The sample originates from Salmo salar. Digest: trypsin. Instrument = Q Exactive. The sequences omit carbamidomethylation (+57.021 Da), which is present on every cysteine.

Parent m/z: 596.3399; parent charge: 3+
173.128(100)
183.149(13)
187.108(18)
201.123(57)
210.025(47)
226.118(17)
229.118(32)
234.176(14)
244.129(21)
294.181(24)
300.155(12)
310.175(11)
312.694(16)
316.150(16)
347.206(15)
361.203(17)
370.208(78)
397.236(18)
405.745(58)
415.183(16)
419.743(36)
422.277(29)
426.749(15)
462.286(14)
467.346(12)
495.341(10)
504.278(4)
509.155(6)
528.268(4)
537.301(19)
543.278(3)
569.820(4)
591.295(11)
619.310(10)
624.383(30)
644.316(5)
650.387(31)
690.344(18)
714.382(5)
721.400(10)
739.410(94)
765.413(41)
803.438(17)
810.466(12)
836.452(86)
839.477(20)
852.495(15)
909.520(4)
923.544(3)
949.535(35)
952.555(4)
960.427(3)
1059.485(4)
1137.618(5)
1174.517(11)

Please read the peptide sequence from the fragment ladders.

The precursor m/z of 596.3399 at charge 3+ translates to a neutral mass of 1785.998 Da.

y fragments, read from the C-terminus, starting with one water and one proton (19.018):
y2 294.181: +275.163 = a gap consistent with F + K
y3 422.277: +128.096 = K
y4 537.301: +115.024 = D
y5 650.387: +113.086 = L/I
y6 765.413: +115.026 = D
y7 836.452: +71.039 = A
y8 949.535: +113.083 = L/I
Last y ion to whole peptide (MH+): 837.47 = an unassigned stretch

In the b series, reading runs from the N-terminus and begins at a proton (1.007):
b 495.341: +494.334 = an unassigned stretch
b 624.383: +129.042 = E
b 739.410: +115.027 = D
b 1137.618: +398.208 = an unassigned stretch

Between the cleavages of b 739.410 and y 949.535, by the precursor mass: 99.07 = V

Together the steps give [494.334]EDVLADLDK[275.163], with each open stretch written as its mass. Leu and Ile weigh the same, so both are written L.

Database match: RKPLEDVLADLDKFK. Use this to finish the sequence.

- RKPL: calculated 494.333, observed 494.334
- FK: calculated 275.163, observed 275.163
The peptide's calculated mass is 1785.999 Da.

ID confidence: almost certain, 99%
Peaks accounted for: 739.41 b6, 836.45 y7, 370.21 b6²⁺, 201.12 int(DL-CO), 765.41 y6, 419.74 b7²⁺, 949.54 y8, 229.12 int(DL), 650.39 y5, 624.38 b5, 422.28 y3, 294.18 y2, 244.13 int(DK), 537.30 y4, 361.20 b6-H2O²⁺, 312.69 b5²⁺, 415.18 int(ADLD), 300.16 int(LAD), 467.35 a4, 495.34 b4, 721.40 b6-H2O, 1137.62 b10, 504.28 int(LDKF)